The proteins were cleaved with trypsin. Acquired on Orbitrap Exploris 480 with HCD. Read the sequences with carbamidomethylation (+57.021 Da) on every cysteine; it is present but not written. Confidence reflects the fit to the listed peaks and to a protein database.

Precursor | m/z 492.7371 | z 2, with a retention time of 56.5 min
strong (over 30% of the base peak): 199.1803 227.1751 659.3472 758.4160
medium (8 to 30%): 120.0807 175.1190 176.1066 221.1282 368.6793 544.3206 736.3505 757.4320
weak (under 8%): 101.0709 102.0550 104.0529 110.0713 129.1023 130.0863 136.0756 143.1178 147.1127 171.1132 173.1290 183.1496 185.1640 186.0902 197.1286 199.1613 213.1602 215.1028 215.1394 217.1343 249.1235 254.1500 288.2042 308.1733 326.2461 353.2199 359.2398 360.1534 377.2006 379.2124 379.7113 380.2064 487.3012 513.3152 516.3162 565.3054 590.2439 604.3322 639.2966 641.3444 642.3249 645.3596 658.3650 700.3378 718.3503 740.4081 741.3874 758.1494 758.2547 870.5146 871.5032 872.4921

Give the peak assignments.
736.3505 y6
368.6793 y6^2+
221.1282 a2
120.0807 imm(F)
129.1023 y1-18
249.1235 b2
639.2966 y5
147.1127 y1
377.2006 y3
130.0863 y1-17
102.0550 imm(E)

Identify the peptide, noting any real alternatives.
#1 FTPFDTEK	0.95
Probable second peptide in the scan: LIVNGQAIR, charge 2, m/z 492.30; its peaks: y1 175.1190, b2 227.1751, y2 288.2042, b3 326.2461, y3 359.2398, y4 487.3012, y5 544.3206, y6 658.3650, y7 757.4320, y8 870.5146